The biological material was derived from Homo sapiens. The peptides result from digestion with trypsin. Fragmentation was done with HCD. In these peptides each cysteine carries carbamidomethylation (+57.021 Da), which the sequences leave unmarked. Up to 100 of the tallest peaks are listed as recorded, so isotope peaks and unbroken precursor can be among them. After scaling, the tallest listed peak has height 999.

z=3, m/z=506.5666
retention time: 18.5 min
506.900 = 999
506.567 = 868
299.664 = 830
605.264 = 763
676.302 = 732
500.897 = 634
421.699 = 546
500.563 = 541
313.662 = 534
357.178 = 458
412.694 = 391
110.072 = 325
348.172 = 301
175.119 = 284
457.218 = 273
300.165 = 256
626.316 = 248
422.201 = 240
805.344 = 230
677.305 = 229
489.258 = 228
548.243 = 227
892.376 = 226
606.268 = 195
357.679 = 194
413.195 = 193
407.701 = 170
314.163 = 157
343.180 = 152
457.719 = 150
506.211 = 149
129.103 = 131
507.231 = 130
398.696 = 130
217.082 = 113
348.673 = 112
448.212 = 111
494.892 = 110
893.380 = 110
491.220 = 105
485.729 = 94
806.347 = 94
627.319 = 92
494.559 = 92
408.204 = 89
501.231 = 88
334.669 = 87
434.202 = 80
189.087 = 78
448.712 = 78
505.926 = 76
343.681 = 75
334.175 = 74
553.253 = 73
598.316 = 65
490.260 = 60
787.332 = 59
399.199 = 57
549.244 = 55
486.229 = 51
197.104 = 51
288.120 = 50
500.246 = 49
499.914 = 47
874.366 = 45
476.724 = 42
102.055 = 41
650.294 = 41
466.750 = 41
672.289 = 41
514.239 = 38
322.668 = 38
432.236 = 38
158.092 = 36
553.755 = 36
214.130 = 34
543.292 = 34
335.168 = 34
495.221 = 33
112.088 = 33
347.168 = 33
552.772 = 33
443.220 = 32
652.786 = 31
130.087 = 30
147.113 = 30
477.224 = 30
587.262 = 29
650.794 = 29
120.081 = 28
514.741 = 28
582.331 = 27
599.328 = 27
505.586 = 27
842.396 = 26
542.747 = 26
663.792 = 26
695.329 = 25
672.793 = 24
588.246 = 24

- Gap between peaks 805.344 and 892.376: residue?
  Difference 87.032, in line with serine (S) (residue mass 87.032).

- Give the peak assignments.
  - y1 +R, 175.12
- y3 +GD, 347.17
- y4 +S, 434.20
- y5 +G, 491.22
- y6 +G, 548.24
- y7 +G, 605.26
- y8 +A, 676.30
- y9 +E, 805.34
- y10 +S, 892.38
- y14²⁺, 652.79
- b2 +GR, 214.13
- b4 +FA, 432.24
- b5 +G, 489.26
- b6 +H, 626.32
- b6²⁺, 313.66
- b7²⁺ +S, 357.18
- b8 +E, 842.40
- b8²⁺, 421.70
- b9²⁺ +A, 457.22
- b10²⁺ +G, 485.73
- b11²⁺ +G, 514.24
- b12²⁺ +G, 542.75
- b15²⁺ +SGD, 672.29
- y1-NH3, 158.09
- y9-H2O, 787.33
- y10-H2O, 874.37
- b2-NH3, 197.10
- b7-H2O²⁺, 348.17
- b8-H2O²⁺, 412.69
- b9-H2O²⁺, 448.21
- b10-H2O²⁺, 476.72
- parent-H2O³⁺, 500.56
- parent³⁺, 506.57
- SE-CO internal, 189.09
- SE internal, 217.08
- SEA internal, 288.12
- FAGH internal, 413.20
- imm. E, 102.06
- imm. H, 110.07
- imm. R-NH3, 112.09
- imm. F, 120.08
- b6²⁺ isotope, 314.16
- b7-H2O²⁺ isotope, 348.67
- b7²⁺ isotope, 357.68
- b8²⁺ isotope, 422.20
- b9-H2O²⁺ isotope, 448.71
- b9²⁺ isotope, 457.72
- b10-H2O²⁺ isotope, 477.22
- b10²⁺ isotope, 486.23
- b5 isotope, 490.26
- parent-H2O³⁺ isotope, 500.90
- parent-H2O³⁺ 2nd isotope, 501.23
- parent³⁺ isotope, 506.90
- parent³⁺ 2nd isotope, 507.23
- b11²⁺ isotope, 514.74
- y6 isotope, 549.24
- y7 isotope, 606.27
- b6 isotope, 627.32
- b15²⁺ isotope, 672.79
- y8 isotope, 677.31
- y9 isotope, 806.35
- y10 isotope, 893.38

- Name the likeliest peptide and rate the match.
  1. GRFAGHSEAGGGSGDR (almost certain, 99%)